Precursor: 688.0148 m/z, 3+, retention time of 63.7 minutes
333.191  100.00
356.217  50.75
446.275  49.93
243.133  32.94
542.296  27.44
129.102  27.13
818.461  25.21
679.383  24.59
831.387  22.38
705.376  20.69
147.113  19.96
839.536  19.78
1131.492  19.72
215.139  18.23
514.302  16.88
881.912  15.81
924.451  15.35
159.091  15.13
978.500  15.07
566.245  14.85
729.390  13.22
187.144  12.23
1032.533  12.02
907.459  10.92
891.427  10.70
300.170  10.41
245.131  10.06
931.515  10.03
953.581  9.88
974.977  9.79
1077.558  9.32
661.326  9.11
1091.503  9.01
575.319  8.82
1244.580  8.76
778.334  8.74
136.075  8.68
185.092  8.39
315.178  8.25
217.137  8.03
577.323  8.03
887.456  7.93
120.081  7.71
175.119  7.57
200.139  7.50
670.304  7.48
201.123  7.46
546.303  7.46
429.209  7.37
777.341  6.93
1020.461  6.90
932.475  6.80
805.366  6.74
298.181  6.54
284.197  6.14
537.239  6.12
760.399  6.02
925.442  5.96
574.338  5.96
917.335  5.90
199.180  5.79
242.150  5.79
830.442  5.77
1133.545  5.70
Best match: LTSDREEANDLLQETSLK
Probability correct: 90%
Monoisotopic mass: 2061.0226 Da
Error: -0.0 ppm
Matched intensity: 24%
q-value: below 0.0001
Stretches of unproven order: S3-E7, A8-D10, E14-L17
Explained peaks:
147.113  y1
577.323  y5
705.376  y6
818.461  y7
924.451  y16^2
974.977  y17^2
215.139  b2
831.387  b7
1131.492  b10
566.245  b10^2
1244.580  b11
129.102  y1-H2O
187.144  a2

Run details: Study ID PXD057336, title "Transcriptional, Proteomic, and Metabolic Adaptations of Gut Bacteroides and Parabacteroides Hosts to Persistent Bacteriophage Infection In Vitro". Digestion was done with trypsin. Note that the data were acquired on Orbitrap Exploris 480 with HCD fragmentation.